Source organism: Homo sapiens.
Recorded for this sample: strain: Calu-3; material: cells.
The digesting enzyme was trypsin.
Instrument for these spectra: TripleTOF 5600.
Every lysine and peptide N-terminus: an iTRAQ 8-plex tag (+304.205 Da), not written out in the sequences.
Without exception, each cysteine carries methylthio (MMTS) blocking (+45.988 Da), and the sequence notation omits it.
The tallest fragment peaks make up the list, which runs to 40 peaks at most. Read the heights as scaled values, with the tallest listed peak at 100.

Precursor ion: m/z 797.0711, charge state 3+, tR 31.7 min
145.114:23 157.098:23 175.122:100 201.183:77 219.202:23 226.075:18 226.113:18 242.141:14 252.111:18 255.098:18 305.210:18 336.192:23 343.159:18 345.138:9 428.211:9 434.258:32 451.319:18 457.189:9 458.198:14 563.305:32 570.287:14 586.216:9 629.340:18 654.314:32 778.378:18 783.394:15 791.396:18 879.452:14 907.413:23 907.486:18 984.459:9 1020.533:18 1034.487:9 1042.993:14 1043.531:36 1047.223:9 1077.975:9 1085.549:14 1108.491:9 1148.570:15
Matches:
  EETNEIQVVNEEPQRDR	strong
Modified residues: only the fixed ones | Matched intensity: 33% | Backbone bonds with an ion: 7 of 16 | Species: Homo sapiens | Neutral mass: 2388.191 Da
Peak identities:
175.122 y1
434.258 b1
563.305 b2
907.413 b5
778.378 b4
791.396 prec-NH3³⁺
1020.533 b6
1148.570 b7
783.394 y6-NH3